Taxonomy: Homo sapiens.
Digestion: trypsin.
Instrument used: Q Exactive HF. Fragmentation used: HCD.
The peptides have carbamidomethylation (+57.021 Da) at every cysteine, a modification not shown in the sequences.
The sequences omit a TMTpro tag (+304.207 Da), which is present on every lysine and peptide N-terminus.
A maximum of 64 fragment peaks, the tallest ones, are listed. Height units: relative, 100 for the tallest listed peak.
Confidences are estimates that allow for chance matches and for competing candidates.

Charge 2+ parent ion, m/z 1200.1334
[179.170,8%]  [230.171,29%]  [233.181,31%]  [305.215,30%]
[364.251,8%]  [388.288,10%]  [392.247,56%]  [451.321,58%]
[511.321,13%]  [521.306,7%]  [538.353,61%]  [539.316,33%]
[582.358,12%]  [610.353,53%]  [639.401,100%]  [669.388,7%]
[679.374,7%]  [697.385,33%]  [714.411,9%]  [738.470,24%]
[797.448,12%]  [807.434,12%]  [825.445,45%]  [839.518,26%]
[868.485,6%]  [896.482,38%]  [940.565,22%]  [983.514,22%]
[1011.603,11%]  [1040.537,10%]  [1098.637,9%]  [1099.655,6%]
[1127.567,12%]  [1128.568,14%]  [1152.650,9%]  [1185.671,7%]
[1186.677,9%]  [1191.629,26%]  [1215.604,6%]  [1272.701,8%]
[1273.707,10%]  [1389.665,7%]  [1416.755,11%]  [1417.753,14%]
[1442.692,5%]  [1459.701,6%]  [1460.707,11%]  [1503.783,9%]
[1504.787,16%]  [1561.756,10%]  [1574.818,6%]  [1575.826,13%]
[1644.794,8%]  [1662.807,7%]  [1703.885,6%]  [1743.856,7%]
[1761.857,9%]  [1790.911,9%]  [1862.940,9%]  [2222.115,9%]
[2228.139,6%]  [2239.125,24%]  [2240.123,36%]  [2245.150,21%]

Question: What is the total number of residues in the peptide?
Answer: It has 19 residues.

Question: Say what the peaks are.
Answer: 451.321 y1+ +K | 538.353 y2+ +S | 639.401 y3+ +T | 738.470 y4+ +V | 839.518 y5+ +T | 940.565 y6+ +T | 1011.603 y7+ +A | 1098.637 y8+ +S | 1185.671 y9+ +S | 1272.701 y10+ +S | 1416.755 y12+ +GS | 1503.783 y13+ +S | 1574.818 y14+ +A | 392.247 b1+ +S | 539.316 b2+ +F | 610.353 b3+ +A | 697.385 b4+ +S | 825.445 b5+ +Q | 896.482 b6+ +A | 983.514 b7+ +S | 1040.537 b8+ +G | 1127.567 b9+ +S | 1459.701 b13+ | 521.306 b2-H2O+ | 679.374 b4-H2O+ | 807.434 b5-H2O+ | 364.251 a1+ | 511.321 a2+ | 582.358 a3+ | 669.388 a4+ | 797.448 a5+ | 868.485 a6+ | 1191.629 parent-NH3++ | 305.215 cleaved tag | 1128.568 b9+ 13C | 1186.677 y9+ 13C | 1273.707 y10+ 13C | 1417.753 y12+ 13C | 1460.707 b13+ 13C | 1504.787 y13+ 13C

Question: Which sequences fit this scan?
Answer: SFASQASGSSSSATTVTSK (99%)

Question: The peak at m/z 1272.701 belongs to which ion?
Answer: m/z 1272.701 is identified as y10+, representing the last 10 residues (SSSATTVTSK), charge 1+.

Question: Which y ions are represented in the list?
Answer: y1, y2, y3, y4, y5, y6, y7, y8, y9, y10, y12, y13 and y14.

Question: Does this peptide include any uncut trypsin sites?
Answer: Count: 0.